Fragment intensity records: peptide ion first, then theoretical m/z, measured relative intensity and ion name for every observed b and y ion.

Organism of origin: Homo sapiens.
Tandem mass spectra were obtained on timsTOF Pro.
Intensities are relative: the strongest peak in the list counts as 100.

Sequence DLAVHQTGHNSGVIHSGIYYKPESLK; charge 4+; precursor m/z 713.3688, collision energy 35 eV
347.229  41 "y3"; 476.271  61 "y4"; 536.283  34 "b5"; 537.260  94 "b10++"
573.324  46 "y5"; 609.286  85 "b12++"; 642.845  81 "y11++"; 658.821  64 "b13++"
664.341  48 "b6"; 711.375  71 "y12++"; 765.389  30 "b7"; 767.917  22 "y13++"
822.410  52 "b8"; 827.408  39 "b16++"; 855.919  36 "b17++"; 864.483  35 "y7"
889.478  34 "y16++"; 946.499  100 "y17++"; 1027.546  29 "y8"; 1075.524  53 "b20++"
1139.572  32 "b21++"; 1197.651  52 "y10"; 1284.683  43 "y11"; 1421.742  31 "y12"

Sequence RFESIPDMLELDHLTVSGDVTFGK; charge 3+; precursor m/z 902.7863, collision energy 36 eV
433.219  41 "b3"; 452.250  54 "y4"; 551.319  97 "y5"; 609.795  69 "b10++"
666.337  60 "b11++"; 810.399  63 "y8"; 848.922  43 "b14++"; 931.472  31 "y17++"
948.980  51 "b16++"; 976.456  38 "b8"; 992.496  83 "b17++"; 1010.515  48 "y10"
1037.512  58 "y19++"; 1089.540  6 "b9"; 1123.599  47 "y11"; 1128.054  45 "b20++"
1178.578  100 "b21++"; 1280.623  50 "b23++"

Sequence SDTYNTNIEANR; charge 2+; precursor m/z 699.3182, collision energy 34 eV
304.114  65 "b3"; 360.199  55 "y3"; 489.242  100 "y4"; 602.326  56 "y5"
716.369  74 "y6"; 796.311  35 "b7"; 817.416  48 "y7"; 909.395  50 "b8"
931.459  72 "y8"; 1094.522  41 "y9"; 1195.570  46 "y10"

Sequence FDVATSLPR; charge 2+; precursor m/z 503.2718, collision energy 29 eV
263.103  87 "b2"; 362.171  57 "b3"; 472.288  55 "y4"; 573.336  44 "y5"
644.373  100 "y6"; 734.372  55 "b7"; 743.441  26 "y7"; 858.468  12 "y8"

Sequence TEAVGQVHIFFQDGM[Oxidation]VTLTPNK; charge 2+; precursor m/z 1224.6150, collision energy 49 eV
358.208  61 "y3"; 586.283  100 "b6"; 673.388  38 "y6"; 685.352  75 "b7"
822.410  59 "b8"; 935.495  65 "b9"; 976.513  38 "y9"; 1082.563  20 "b10"
1366.667  26 "y12"; 1472.717  53 "b13"

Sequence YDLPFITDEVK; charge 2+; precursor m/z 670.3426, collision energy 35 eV
246.181  20 "y2"; 279.098  14 "b2"; 375.224  11 "y3"; 392.182  26 "b3"
489.234  20 "b4"; 490.251  36 "y4"; 591.298  44 "y5"; 636.303  8 "b5"
704.383  57 "y6"; 749.387  12 "b6"; 851.451  35 "y7"; 948.504  100 "y8"
1061.588  17 "y9"; 1176.615  11 "y10"